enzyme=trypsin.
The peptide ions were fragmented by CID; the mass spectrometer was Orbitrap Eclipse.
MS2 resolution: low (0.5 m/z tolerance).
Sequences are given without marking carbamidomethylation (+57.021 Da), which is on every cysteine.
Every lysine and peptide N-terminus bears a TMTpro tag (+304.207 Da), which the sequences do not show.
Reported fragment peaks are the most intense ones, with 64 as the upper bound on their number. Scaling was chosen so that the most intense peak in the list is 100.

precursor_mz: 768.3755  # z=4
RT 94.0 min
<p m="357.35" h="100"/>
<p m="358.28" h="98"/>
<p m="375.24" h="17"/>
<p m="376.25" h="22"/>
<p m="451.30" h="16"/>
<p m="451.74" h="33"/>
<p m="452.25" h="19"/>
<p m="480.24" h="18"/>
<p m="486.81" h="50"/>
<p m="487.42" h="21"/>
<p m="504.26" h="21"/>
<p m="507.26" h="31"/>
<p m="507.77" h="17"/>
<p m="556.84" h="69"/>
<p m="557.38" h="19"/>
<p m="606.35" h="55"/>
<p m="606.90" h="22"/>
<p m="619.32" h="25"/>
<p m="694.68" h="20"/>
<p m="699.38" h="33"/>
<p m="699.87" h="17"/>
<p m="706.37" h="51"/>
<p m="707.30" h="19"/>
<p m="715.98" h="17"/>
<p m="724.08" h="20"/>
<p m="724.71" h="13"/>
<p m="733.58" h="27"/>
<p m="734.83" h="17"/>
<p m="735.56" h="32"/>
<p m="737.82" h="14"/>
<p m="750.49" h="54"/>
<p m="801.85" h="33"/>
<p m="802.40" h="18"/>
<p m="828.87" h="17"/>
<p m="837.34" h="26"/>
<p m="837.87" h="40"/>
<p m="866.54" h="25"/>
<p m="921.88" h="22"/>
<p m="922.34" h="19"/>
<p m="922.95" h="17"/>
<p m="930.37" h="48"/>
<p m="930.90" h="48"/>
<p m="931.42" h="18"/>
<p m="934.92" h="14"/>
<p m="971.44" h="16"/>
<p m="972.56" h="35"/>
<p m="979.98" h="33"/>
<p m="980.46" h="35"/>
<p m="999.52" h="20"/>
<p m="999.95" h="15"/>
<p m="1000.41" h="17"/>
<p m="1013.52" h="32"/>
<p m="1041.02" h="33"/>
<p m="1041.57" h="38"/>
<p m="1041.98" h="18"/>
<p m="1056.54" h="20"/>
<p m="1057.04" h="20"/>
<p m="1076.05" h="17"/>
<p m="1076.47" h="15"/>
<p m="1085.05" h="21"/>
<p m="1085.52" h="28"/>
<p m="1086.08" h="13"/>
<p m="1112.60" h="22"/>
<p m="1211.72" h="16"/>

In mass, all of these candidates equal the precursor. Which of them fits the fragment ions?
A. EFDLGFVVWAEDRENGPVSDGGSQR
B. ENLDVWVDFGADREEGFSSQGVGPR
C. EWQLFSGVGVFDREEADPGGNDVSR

EFDLGFVVWAEDRENGPVSDGGSQR, candidate A. b and y ions matched: 19 for A, 2 for B and 3 for C.

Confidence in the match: 99%
Assigned peaks:
y_9++ 451.74
y_10++ 480.24
y_5 504.26
y_6 619.32
y_7 706.37
y_7 M+1 707.30
y_14++ 737.82
y_15++ 801.85
y_16++ 837.87
b_5 866.54
y_17++ 930.37
b_13++ 934.92
y_18++ 979.98
b_14++ 999.52
b_6 1013.52
b_15++ or y_11-NH3 1056.54
b_16++ 1085.52
b_7 1112.60
b_8 1211.72